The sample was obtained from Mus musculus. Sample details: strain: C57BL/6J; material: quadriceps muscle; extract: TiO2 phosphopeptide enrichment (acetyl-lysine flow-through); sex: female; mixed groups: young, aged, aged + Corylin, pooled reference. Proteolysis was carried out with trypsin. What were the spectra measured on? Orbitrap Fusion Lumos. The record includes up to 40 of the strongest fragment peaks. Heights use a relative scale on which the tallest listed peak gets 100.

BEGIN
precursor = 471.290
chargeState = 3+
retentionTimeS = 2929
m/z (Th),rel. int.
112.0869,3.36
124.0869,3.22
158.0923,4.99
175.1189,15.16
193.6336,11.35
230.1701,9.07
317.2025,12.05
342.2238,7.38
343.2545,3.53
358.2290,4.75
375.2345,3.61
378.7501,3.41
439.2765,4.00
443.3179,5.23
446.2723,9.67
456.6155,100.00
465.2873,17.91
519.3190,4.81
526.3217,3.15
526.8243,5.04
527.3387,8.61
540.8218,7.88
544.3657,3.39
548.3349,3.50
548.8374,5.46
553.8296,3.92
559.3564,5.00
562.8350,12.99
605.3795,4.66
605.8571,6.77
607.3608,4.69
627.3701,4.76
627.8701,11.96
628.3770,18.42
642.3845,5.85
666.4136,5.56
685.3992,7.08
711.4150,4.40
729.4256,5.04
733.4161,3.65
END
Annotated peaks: 175.1189: y(1) | 375.2345: y(3) | 446.2723: y(4) | 559.3564: y(5) | 628.3770: y(6) | 729.4256: y(7) | 548.3349: y(10)^2 | 317.2025: b(1) | 527.3387: b(3) | 342.2238: b(4)^2 | 519.3190: b(8)^2 | 562.8350: b(9)^2 | 158.0923: y(1)-17 | 711.4150: y(7)-18 | 666.4136: b(4)-17 | 553.8296: b(9)-18^2 | 465.2873: prec-18^3 | 112.0869: imm(R-17) | 230.1701: cleaved tag
Candidate: [+229.1629]-SPLRTS[-18.0106]LASLR 85%; alternatively [+229.1629]-SPLRT[-18.0106]SLASLR 5%
The site of the modification is ambiguous.
Formula: C59[13C]4H111N18[15N]O17
Matched intensity: 43%
Cleavages seen: 9 of 10
Species: Mus musculus
Precursor neutral mass: 1410.848 Da
Stretches of unproven order: P2-L3